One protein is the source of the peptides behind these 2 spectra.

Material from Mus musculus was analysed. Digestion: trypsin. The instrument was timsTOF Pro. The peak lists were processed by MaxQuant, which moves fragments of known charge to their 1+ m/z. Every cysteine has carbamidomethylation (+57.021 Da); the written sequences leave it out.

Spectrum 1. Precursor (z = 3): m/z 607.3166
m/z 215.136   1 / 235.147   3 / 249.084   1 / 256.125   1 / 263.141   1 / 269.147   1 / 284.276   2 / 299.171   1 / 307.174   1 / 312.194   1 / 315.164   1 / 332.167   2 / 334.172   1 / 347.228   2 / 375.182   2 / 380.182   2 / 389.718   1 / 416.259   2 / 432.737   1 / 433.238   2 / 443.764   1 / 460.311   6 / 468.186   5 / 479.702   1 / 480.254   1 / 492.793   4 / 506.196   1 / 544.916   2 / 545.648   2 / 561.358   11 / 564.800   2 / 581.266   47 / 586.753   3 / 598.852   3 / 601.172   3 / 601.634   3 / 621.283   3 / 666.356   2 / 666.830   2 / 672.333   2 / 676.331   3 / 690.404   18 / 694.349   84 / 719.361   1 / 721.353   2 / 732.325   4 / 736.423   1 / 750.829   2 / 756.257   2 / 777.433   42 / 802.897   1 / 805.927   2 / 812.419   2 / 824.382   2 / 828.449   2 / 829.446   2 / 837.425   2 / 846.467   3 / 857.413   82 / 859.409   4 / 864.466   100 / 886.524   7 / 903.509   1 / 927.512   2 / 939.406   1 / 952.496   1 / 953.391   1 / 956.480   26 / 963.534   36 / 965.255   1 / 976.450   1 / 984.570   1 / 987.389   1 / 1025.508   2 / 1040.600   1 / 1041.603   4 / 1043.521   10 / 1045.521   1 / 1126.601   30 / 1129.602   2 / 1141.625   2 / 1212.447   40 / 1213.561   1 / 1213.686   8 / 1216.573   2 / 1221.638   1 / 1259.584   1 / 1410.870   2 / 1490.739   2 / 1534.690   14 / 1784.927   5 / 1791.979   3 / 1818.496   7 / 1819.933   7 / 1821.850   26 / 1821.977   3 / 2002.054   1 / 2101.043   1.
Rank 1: HSENILYVSSETIK(lac)K
Confidence: 85%
Also possible: HSENILYVSSETIKK(lac) 5%
Same sequence; the site is what is uncertain.
Peak assignments for the leading candidate:
- 347.228: y2
- 432.737: y7++
- 460.311: y3
- 468.186: b4
- 561.358: y4
- 581.266: b5
- 666.356: a6
- 690.404: y5
- 694.349: b6
- 777.433: y6
- 837.425: b14++
- 857.413: b7
- 864.466: y7
- 956.480: b8
- 963.534: y8
- 1025.508: b9-H2O
- 1043.521: b9
- 1126.601: y9
- 1259.584: b11
- 1819.933: parent

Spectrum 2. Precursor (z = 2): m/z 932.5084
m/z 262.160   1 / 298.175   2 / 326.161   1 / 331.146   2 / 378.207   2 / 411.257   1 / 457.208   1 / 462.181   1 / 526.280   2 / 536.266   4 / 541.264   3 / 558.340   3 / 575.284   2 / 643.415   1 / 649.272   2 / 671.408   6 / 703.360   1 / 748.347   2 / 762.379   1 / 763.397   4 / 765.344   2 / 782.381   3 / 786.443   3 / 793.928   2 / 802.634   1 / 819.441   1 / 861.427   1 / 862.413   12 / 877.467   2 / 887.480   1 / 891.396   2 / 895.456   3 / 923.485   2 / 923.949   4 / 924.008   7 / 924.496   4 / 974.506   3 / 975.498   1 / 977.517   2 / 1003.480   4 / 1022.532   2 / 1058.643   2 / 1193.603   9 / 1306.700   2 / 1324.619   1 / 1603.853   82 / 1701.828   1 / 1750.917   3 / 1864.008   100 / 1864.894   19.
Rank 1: LFPSLLDTK(hib)NLSTGSGK
Confidence: 90%
Peak assignments:
- 298.175: int. PSL
- 411.257: int. PSLL
- 536.266: y6
- 643.415: a6
- 671.408: b6
- 763.397: y8
- 786.443: b7
- 793.928: y15-NH3++
- 887.480: b8
- 923.485: parent-H2O++
- 924.008: parent-NH3++
- 977.517: y9
- 1193.603: y11
- 1306.700: y12
- 1603.853: y15
- 1750.917: y16
- 1864.008: parent

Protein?
Glycine N-acyltransferase (Glyat, Q91XE0).

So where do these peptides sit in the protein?
HSENILYVSSETIKK (128-142), LFPSLLDTKNLSTGSGK (143-159).

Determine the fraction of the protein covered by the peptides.
11% (32 of 296 residues).